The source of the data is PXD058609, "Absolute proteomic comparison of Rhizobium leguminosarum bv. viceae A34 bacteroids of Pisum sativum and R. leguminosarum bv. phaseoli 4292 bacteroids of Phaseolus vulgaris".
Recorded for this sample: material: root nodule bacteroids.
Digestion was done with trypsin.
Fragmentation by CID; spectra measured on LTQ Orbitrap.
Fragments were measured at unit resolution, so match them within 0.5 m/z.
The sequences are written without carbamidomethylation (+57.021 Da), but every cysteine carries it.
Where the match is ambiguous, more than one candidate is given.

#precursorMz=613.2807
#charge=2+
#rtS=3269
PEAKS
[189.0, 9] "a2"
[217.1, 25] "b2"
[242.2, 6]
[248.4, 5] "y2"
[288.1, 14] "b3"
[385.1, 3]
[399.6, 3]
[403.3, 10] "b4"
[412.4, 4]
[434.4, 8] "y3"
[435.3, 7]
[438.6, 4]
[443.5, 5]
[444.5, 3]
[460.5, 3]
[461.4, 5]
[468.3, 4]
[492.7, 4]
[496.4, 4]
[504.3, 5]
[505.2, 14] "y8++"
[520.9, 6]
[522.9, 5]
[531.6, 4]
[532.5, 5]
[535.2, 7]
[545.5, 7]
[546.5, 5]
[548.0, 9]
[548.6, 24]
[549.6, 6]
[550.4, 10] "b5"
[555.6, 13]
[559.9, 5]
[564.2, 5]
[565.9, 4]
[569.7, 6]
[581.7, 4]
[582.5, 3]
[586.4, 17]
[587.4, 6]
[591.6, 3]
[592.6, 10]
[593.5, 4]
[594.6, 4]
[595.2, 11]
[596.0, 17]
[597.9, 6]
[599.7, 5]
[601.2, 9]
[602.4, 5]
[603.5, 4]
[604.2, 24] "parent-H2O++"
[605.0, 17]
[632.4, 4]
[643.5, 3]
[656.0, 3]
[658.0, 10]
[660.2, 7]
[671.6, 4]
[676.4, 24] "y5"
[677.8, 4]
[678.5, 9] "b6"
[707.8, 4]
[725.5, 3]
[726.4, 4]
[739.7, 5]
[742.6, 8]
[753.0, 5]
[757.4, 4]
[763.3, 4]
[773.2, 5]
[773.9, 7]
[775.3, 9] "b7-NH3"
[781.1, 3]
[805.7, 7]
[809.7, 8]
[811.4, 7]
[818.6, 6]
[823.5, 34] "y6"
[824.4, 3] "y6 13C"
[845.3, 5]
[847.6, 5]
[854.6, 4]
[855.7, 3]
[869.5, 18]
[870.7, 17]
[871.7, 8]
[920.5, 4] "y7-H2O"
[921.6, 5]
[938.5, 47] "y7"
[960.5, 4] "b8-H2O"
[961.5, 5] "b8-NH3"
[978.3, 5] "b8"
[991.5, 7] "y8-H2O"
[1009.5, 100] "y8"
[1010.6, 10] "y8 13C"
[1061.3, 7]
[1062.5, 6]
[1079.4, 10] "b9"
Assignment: SEADFQNWTK (confident, 99%)
Modifications: none; Molecular formula: C54H76N14O19; Explained intensity: 45%; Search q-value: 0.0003; Source protein: Antibiotic biosynthesis monooxygenase (GFL91_32850, A0A8I2GWJ9); Location: 62-71; Precursor neutral mass: 1224.547 Da; Order not shown by the fragments: S1-E2